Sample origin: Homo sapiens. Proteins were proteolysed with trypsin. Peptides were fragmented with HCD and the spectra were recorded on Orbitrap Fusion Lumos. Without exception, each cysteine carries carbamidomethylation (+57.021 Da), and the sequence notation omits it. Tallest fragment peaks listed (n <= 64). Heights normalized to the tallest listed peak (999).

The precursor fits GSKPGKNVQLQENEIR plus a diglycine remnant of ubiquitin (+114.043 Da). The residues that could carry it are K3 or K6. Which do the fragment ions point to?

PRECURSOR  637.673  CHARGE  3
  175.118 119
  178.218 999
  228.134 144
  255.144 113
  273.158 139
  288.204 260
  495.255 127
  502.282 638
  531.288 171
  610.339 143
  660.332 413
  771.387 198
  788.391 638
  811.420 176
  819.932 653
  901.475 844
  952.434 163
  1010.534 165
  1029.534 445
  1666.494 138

The modification is placed on K6, which gives GSKPGK(gg)NVQLQENEIR. The observation of b_3 at 273.158 and y_13^2 at 819.932 is consistent with K6 and inconsistent with K3.

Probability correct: 99%
Fragment assignments: 175.118 [y_1], 228.134 [int(VQ)], 255.144 [b_3-18], 273.158 [b_3], 288.204 [y_2], 531.288 [y_4], 660.332 [y_5], 788.391 [y_6], 811.420 [y_13-17^2], 819.932 [y_13^2], 901.475 [y_7], 1010.534 [b_9], 1029.534 [y_8]